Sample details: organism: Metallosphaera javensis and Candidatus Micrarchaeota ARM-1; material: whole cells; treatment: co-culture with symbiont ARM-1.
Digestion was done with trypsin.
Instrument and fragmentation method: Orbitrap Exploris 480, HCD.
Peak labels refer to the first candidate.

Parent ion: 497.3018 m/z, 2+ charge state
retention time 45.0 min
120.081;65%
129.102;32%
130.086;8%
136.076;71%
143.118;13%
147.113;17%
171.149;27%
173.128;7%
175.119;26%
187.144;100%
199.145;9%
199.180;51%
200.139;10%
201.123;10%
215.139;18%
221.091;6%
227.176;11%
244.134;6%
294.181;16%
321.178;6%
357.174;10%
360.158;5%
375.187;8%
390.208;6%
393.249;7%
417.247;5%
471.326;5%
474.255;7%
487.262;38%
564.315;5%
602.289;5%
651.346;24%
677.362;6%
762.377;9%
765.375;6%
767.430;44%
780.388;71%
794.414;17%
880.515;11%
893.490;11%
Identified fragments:
120.081	F immonium
129.102	y1-18
130.086	y1-17
147.113	y1
199.180	a2
227.176	b2
294.181	y2
375.187	internal ISSS
393.249	y3
767.430	y7
880.515	y8
Potential peptides:
1) IISSSLVFK (confidence 0.99)
Modifications: none
Cleavages seen: 5 of 8
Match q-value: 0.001
Measured neutral mass: 992.589 Da